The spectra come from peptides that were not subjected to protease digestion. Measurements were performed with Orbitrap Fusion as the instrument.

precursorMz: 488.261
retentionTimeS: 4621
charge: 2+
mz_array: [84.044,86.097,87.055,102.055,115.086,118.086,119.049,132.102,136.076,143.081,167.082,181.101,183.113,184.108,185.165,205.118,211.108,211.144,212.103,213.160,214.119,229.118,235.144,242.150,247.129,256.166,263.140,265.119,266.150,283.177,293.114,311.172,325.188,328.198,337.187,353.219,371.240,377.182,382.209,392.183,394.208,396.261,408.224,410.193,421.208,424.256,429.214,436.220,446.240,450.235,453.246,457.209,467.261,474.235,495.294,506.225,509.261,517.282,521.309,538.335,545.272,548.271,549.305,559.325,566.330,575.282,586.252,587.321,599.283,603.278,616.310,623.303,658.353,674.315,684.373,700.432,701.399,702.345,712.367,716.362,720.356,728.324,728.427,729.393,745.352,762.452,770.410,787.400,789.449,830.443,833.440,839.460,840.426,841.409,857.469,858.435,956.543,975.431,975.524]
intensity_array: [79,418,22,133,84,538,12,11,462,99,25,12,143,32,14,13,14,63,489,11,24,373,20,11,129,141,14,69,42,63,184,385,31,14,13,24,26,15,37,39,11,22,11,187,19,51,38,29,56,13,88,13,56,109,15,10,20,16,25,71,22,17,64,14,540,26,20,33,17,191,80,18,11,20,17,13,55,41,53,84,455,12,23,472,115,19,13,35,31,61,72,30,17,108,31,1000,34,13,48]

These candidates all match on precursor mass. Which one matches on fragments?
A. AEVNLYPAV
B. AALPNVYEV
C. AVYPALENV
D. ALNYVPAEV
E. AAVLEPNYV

Select B (AALPNVYEV).

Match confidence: 99%
Assigned peaks:
  858.435 b8
  566.330 b6
  118.086 y1
  212.103 internal PN
  729.393 b7
  136.076 immonium Y
  720.356 y6
  86.097 immonium L/I
  311.172 internal PNV
  229.118 y2-H2O
  603.278 internal PNVYE
  410.193 y3
  293.114 internal YE
  256.166 b3
  102.055 immonium E
  247.129 y2
  474.235 internal PNVY
  841.409 b8-NH3
  143.081 b2
  115.086 a2
  84.044 immonium E-H2O
  833.440 y7
  538.335 a6
  265.119 internal YE-CO
  549.305 b6-NH3
  211.144 internal LP
  830.443 a8
  467.261 b5
  701.399 a7
  712.367 b7-NH3
  424.256 internal LPNV
  702.345 y6-H2O
  392.183 y3-H2O
  184.108 internal PN-CO
  325.188 internal LPN
  214.119 internal NV
  353.219 b4
  87.055 immonium N
  509.261 y4
  235.144 internal VY-CO
  623.303 y5
  840.426 b8-H2O
  377.182 internal NVY
  263.140 internal VY
  450.235 b5-NH3
  506.225 internal NVYE